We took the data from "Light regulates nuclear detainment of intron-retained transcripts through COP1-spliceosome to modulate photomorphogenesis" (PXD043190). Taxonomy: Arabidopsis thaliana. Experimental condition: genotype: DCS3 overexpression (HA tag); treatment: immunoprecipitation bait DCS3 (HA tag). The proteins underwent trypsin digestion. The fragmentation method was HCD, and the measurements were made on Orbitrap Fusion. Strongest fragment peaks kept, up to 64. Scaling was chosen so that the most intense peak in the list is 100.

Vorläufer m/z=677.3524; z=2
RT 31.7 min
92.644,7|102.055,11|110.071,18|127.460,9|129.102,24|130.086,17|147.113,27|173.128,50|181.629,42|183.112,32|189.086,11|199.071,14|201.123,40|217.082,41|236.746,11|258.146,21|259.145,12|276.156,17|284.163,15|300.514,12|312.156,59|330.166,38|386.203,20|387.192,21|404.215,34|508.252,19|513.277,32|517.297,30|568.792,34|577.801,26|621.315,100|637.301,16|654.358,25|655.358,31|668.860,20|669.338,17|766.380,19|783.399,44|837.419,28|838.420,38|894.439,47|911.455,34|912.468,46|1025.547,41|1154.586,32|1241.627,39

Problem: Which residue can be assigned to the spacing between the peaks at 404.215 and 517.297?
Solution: Taking the difference yields 113.082, in agreement with leucine or isoleucine (L/I), residue mass 113.084.

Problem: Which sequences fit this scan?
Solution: ISELQEHIQEK (confidence 0.99)

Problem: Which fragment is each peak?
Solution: 102.055 Imm-E; 110.071 Imm-H; 129.102 y1-H2O; 130.086 y1-NH3; 147.113 y1; 173.128 a2; 183.112 b2-H2O; 189.086 internal-SE-CO; 199.071 internal-SE-H2O; 201.123 b2; 217.082 internal-SE; 258.146 y2-H2O; 276.156 y2; 312.156 b3-H2O; 330.166 b3; 386.203 y3-H2O; 387.192 y3-NH3; 404.215 y3; 508.252 internal-LQEH; 517.297 y4; 654.358 y5; 766.380 y6-NH3; 783.399 y6; 894.439 y7-NH3; 911.455 y7